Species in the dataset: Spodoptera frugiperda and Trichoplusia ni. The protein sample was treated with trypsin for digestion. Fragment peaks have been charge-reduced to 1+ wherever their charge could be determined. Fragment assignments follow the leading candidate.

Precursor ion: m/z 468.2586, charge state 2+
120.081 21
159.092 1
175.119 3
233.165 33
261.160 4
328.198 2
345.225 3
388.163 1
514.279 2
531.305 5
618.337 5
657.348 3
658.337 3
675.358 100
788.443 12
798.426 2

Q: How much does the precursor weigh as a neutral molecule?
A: Neutral mass = 2 × (m/z − 1.00728) = 934.503 Da.

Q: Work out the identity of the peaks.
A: 175.119 [y1]; 345.225 [y3]; 531.305 [y4]; 618.337 [y5]; 675.358 [y6]; 788.443 [y7]; 261.160 [b2]; 328.198 [y3-NH3]; 514.279 [y4-NH3]; 657.348 [y6-H2O]; 658.337 [y6-NH3]; 233.165 [a2]; 388.163 [int(GSWG)]; 120.081 [imm. F]; 159.092 [imm. W]

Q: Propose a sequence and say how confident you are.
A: FIGSWGLR (confidence 0.99)

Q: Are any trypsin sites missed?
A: No.

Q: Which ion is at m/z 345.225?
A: For m/z 345.225, the assignment is y3: the last 3 residues (GLR), charge 1+.